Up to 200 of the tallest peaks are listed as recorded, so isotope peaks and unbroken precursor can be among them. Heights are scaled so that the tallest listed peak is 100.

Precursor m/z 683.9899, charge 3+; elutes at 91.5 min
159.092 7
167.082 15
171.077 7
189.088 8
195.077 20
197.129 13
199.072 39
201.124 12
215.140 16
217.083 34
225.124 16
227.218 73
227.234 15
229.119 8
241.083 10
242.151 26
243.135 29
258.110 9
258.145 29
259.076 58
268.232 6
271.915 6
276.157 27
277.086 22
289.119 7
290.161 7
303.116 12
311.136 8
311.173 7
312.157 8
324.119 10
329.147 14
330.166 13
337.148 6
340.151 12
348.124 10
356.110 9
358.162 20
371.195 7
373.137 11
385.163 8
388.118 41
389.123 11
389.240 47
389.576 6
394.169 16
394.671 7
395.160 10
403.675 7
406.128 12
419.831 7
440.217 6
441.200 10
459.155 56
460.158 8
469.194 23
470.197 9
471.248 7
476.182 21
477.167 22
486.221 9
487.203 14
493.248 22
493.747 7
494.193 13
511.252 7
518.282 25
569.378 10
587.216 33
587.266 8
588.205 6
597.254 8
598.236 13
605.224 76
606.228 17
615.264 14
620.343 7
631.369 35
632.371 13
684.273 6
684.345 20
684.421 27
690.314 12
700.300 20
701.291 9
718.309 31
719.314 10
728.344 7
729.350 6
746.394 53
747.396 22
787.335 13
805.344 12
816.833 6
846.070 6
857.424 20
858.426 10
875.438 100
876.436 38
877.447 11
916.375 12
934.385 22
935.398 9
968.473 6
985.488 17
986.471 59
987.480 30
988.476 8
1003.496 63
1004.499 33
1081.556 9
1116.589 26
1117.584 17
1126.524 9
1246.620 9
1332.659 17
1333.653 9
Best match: EM[Oxidation]EAQISELQEDLELEK (confidence 99%)
Elemental formula: C85H140N20O36S
Precursor error: +0.9 ppm
Share of listed intensity explained: 74%
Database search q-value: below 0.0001
Protein match: Myosin-9a isoform X1 (myh9a, A0A8M2BD16)
Protein positions: 1112-1128
Protein's organism: Danio rerio
Precursor neutral mass: 2048.948 Da
Residues whose order the peaks leave open: E1-M2, E16-K17
Peak identities: y7 at 875.44 | b5 at 605.22 | y8 at 1003.50 | y8-NH3 at 986.47 | b2-H2O at 259.08 | b4-H2O at 459.16 | y6 at 746.39 | y3 at 389.24 | b3-H2O at 388.12 | int. SE-H2O at 199.07 | y7+i at 876.44 | y5 at 631.37 | int. SE at 217.08 | b5-H2O at 587.22 | y8+i at 1004.50 | b6 at 718.31 | y8-NH3+i at 987.48 | int. EL at 243.14 | y2-H2O at 258.15 | y2 at 276.16 | y9 at 1116.59 | int. QI at 242.15 | y4 at 518.28 | b2 at 277.09 | b8 at 934.39 | y8-H2O²⁺ at 493.25 | b4 at 477.17 | y6+i at 747.40 | int. M[Oxidation]EAQ at 476.18 | b6-H2O at 700.30 | y7-H2O at 857.42 | int. EDL at 358.16 | y11 at 1332.66 | y8-H2O at 985.49 | b5+i at 606.23 | y9+i at 1117.58 | int. EL-CO at 215.14 | int. EL-H2O at 225.12 | int. EAQ at 329.15 | int. EDLE at 487.20 | b7-H2O at 787.34 | y5+i at 632.37 | int. ISE at 330.17 | b3 at 406.13 | b7 at 805.34 | int. IS at 201.12 | b8-H2O at 916.38 | int. EDL-H2O at 340.15 | a6 at 690.31 | int. QED at 373.14 | y7+2i at 877.45 | b3-H2O+i at 389.12 | b6+i at 719.31 | y7-H2O+i at 858.43 | int. M[Oxidation]EA at 348.12 | int. QE at 258.11 | int. LQED at 486.22 | y11+i at 1333.65 | int. EAQ-H2O at 311.14 | int. DL at 229.12 | int. ISE-H2O at 312.16 | y8-NH3+2i at 988.48 | b4-H2O+i at 460.16 | int. SE-CO at 189.09 | int. DLEL at 471.25 | y8-H2O²⁺+i at 493.75 | int. ELQ at 371.20

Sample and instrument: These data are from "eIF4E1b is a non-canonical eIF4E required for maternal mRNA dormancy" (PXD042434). Sample: Danio rerio. The enzyme used for digestion was trypsin. Peptide fragmentation: HCD.